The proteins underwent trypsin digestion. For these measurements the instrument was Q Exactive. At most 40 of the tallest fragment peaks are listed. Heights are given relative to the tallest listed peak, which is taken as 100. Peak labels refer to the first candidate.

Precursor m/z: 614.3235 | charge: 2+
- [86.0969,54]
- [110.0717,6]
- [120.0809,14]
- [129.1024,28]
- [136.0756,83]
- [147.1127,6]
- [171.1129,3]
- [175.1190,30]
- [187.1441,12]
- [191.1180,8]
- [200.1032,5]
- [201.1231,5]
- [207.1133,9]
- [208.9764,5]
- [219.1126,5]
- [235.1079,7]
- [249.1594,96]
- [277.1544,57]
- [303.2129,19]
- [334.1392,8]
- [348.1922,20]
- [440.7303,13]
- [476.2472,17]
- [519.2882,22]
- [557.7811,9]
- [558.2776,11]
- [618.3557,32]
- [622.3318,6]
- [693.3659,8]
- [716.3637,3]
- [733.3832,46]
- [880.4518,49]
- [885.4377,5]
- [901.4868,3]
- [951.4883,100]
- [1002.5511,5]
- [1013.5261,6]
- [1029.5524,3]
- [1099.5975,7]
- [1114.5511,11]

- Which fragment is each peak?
  175.1190 [y1]; 303.2129 [y2]; 519.2882 [y4]; 618.3557 [y5]; 733.3832 [y6]; 880.4518 [y7]; 440.7303 [y7^2+]; 951.4883 [y8]; 476.2472 [y8^2+]; 1114.5511 [y9]; 557.7811 [y9^2+]; 277.1544 [b2]; 348.1922 [b3]; 716.3637 [y6-17]; 249.1594 [a2]; 191.1180 [int(AF-28)]; 207.1133 [int(YA-28)]; 219.1126 [int(AF)]; 235.1079 [int(YA)]; 334.1392 [int(AFD)]; 86.0969 [L/I immonium]; 120.0809 [F immonium]; 136.0756 [Y immonium]; 558.2776 [y9^2+ isotope]

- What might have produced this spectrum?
  LYAFDVSEKR
Estimated probability: 99%

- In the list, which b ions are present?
  b2 and b3.

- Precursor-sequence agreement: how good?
  The theoretical m/z is 614.3220, which gives an error of +2.4 ppm.